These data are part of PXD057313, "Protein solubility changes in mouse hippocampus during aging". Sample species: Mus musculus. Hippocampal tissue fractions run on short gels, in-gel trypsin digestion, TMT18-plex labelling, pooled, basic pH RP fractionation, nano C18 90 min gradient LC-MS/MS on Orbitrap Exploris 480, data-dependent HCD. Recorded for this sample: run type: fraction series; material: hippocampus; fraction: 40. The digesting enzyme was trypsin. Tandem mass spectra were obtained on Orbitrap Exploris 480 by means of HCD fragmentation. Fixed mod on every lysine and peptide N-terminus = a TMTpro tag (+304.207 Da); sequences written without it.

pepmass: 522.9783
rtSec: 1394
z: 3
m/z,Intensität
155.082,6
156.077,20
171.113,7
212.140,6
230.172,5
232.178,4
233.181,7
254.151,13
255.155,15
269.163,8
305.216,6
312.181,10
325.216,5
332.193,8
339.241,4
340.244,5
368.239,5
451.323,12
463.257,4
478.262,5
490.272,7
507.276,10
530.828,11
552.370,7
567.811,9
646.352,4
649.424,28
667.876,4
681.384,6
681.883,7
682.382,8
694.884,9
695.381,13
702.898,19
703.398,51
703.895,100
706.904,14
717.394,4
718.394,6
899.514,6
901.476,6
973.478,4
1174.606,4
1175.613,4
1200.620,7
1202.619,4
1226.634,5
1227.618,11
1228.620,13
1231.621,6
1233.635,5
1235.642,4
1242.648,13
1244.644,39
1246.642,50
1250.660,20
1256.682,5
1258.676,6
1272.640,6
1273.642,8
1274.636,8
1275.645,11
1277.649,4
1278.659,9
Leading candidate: SDRGPTPTK
Probability: 90%
Mods: only the fixed ones
Formula: C55[13C]14H117N15[15N]4O21
Mass error: +6.9 ppm
Cleavages seen: 5 of 8
Source protein: Signal-induced proliferation-associated 1-like protein 1 (Sipa1l1, Q8C0T5)
Position in protein: 234-242
Taxon: Mus musculus
What each peak is:
tag ion: 305.22
y3++: 325.22
b3++: 332.19
y1: 451.32
b2: 507.28
y7++: 530.83
y2: 552.37
b3-NH3: 646.35
y3: 649.42
b6-NH3: 901.48